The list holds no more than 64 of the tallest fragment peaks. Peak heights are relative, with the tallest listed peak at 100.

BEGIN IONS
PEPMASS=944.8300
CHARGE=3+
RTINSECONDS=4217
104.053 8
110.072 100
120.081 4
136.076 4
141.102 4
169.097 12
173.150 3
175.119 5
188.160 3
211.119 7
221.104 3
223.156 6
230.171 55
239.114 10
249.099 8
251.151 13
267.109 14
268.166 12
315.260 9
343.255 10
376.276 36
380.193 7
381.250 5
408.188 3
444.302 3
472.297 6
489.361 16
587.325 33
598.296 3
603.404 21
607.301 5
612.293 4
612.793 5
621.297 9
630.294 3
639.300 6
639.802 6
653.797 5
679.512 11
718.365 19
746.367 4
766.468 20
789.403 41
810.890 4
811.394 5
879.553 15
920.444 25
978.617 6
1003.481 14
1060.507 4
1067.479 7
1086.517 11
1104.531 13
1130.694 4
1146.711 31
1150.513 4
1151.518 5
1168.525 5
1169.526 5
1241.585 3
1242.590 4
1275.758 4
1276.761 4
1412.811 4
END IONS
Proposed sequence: (tmt)-IEDMAMM(ox)THLHEP(ox)GVLYNLK(tmt)
Assignment confidence: 80%
Other contenders: (tmt)-IEDMAMM(ox)THLH(ox)EPGVLYNLK(tmt) [5%]; (tmt)-IEDMAMM(ox)TH(ox)LHEPGVLYNLK(tmt) [5%]
The fragments leave the site open.
Peak assignments, assuming the first: y1 = 376.276 | y2 = 489.361 | y3 = 603.404 | y4 = 766.468 | y5 = 879.553 | y6 = 978.617 | b1 = 343.255 | b2 = 472.297 | b3 = 587.325 | b4 = 718.365 | b5 = 789.403 | b6 = 920.444 | b7 = 1067.479 | b8 = 1168.525 | b7-CH4SO = 1003.481 | b8-CH4SO = 1104.531 | b8-H2O = 1150.513 | b9-CH4SO = 1241.585 | a1 = 315.260 | a2 = 444.302 | internal-TH-CO = 211.119 | internal-TH-H2O = 221.104 | internal-HL-CO = 223.156 | internal-TH = 239.114 | internal-HE-H2O = 249.099 | internal-HL = 251.151 | internal-HE = 267.109 | internal-LHE = 380.193 | Imm-M = 104.053 | Imm-H = 110.072 | Imm-Y = 136.076 | whole tag = 230.171 | b8-H2O M+1 = 1151.518 | b8 M+1 = 1169.526 | b9-CH4SO M+1 = 1242.590

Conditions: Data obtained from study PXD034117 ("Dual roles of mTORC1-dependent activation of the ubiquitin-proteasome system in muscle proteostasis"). Sample source (organism): Mus musculus. Experimental condition: material: skeletal muscle. Digestion enzyme: trypsin. MS/MS acquired on Q Exactive HF.